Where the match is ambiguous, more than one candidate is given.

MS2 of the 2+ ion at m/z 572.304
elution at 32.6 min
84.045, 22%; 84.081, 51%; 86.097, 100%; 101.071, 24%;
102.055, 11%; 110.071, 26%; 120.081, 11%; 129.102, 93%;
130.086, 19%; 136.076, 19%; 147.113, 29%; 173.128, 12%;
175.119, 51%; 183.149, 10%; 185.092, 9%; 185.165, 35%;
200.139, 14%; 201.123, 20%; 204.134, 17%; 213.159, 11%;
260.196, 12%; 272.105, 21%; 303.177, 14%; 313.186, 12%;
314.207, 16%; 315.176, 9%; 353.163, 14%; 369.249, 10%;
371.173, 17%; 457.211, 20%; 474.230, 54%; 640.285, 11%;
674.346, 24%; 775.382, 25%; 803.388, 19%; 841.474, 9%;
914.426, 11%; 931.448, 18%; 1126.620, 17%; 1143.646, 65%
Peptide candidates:
1. LVQETVPSDR - 99%
Modifications: none
Formula: C48H82N14O18
Monoisotopic mass: 1142.5932 Da
Intensity explained: 39%
Backbone bonds with an ion: 5 of 9
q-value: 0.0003
Observed mass: 1142.593 Da
Residues whose order the peaks leave open: L1-V2, T5-V6, P7-D9
Peaks accounted for: 175.119 is y1 +R; 474.230 is y4 +PSD; 674.346 is y6 +TV; 803.388 is y7 +E; 931.448 is y8 +Q; 213.159 is b2 +LV; 914.426 is y8-NH3; 185.165 is a2; 84.045 is Imm-E-H2O; 86.097 is Imm-L/I; 101.071 is Imm-Q; 102.055 is Imm-E

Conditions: The sample was obtained from Schistosoma mansoni. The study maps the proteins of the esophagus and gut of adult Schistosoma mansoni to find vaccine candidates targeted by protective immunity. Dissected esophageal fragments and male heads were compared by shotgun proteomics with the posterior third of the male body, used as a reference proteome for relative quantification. Recorded for this sample: material: male head; time: adult, 45 days after mouse infection; sex: male. Enzymatic digestion was performed using trypsin.